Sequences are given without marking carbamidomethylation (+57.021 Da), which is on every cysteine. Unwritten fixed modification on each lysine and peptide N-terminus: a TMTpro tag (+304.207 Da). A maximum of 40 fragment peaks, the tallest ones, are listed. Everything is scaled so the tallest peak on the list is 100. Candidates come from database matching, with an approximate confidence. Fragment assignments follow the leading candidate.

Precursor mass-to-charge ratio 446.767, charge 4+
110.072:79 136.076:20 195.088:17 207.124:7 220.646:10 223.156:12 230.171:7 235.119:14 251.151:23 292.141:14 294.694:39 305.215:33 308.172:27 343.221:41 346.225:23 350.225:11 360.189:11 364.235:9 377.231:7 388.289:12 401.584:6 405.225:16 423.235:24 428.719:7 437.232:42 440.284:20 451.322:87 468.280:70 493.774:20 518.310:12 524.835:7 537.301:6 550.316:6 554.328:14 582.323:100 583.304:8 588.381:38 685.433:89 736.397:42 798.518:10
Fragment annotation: 110.072: imm. H, 136.076: imm. Y, 195.088: int GH, 207.124: int PH-CO, 223.156: int HL-CO, 235.119: int PH, 251.151: int HL, 292.141: int PGH, 294.694: y2++, 305.215: intact tag, 308.172: int GHL, 343.221: y3++, 350.225: y6+++, 364.235: int HLL, 401.584: y8+++, 405.225: int PGHL, 428.719: b5-NH3++, 437.232: b5++, 440.284: a1, 451.322: y1, 468.280: b1, 493.774: b6++, 518.310: int PGHLL, 524.835: y6++, 550.316: b7++, 554.328: a2, 582.323: b2, 588.381: y2, 685.433: y3, 736.397: b4, 798.518: y4
Proposed sequence: YNPGHLLPHK
Chance of being right: 99%
Monoisotopic mass: 1783.0390 Da
Bonds covered: 8 of 9
Protein: Plasma alpha-L-fucosidase (FUCA2, Q9BTY2)
Location: 281-290
Taxon: Homo sapiens
Neutral mass: 1783.039 Da
Stretches of unproven order: P3-G4

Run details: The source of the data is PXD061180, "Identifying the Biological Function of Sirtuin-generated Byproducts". The biological material was derived from Homo sapiens. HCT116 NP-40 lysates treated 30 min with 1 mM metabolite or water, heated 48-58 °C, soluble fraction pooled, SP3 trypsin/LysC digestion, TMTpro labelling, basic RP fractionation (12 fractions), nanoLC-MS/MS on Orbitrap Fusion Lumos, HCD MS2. Experimental condition: strain: HCT116; material: cell lysate; extract: soluble fraction after 48-58 °C heat gradient; multiplexed treatments: water control, O-acetyl-ADP-ribose, ADP-ribose, nicotinamide, NAD, AMP (1 mM each). Digestion enzyme: trypsin. The fragmentation method was HCD, and the measurements were made on Orbitrap Fusion Lumos.